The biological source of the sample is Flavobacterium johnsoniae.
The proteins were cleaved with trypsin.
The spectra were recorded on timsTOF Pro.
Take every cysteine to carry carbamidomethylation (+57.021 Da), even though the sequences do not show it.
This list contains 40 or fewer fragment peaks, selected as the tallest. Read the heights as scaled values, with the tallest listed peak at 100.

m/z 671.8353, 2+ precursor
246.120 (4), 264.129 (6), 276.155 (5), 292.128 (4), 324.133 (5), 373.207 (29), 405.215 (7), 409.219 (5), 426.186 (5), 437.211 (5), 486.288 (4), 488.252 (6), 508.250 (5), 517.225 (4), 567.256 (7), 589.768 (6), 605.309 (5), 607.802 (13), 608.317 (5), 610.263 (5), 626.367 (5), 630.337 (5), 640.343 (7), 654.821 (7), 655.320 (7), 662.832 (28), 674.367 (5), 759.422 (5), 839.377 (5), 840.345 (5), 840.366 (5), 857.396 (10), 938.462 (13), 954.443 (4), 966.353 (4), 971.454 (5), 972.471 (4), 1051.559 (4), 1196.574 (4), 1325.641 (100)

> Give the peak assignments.
y2 +EK = 276.155, y3 +P = 373.207, y4 +I = 486.288, y8 = 938.462, y9 +L = 1051.559, y10++ +Y = 607.802, b2 +QY = 292.128, b3 +L = 405.215, b7 = 857.396, b10 +IPE = 1196.574, y6-NH3 = 655.320, b4-NH3 = 517.225, b7-H2O = 839.377, b7-NH3 = 840.345, b10-H2O++ = 589.768, p-H2O++ = 662.832, int(EHG) = 324.133

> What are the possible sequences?
QYLEHGEIPEK (prob. 99%)

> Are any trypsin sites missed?
No missed cleavages.

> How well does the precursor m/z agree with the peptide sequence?
Calc. m/z 671.8355, error -0.3 ppm.